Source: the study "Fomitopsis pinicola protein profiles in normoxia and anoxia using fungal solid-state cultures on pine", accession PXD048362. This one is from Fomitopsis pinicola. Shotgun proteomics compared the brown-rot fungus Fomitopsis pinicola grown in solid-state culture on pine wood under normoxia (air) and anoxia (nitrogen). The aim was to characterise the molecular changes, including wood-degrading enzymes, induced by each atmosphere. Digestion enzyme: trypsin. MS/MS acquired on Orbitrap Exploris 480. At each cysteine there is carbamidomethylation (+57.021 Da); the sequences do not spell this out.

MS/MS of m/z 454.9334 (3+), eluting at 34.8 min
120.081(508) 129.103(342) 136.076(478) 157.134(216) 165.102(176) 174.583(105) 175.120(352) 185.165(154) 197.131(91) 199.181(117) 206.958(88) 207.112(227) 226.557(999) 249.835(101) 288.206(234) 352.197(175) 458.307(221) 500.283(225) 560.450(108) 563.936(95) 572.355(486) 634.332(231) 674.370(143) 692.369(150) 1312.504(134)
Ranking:
1) ITHPVGSVNGILR (very high, 99%)
Mods: none
Chemical formula: C60H103N19O17
Calculated mass: 1361.7779 Da
Explained intensity: 30%
Bonds covered: 6 of 12
Neutral mass: 1361.778 Da
Residues whose order the peaks leave open: I1-H3, P4-S7, G10-I11
Marked peaks: {"175.120": "y1+", "197.131": "b2-H2O+", "288.206": "y2+", "352.197": "b3+", "458.307": "y4+", "572.355": "y5+", "674.370": "b7-H2O+", "692.369": "b7+"}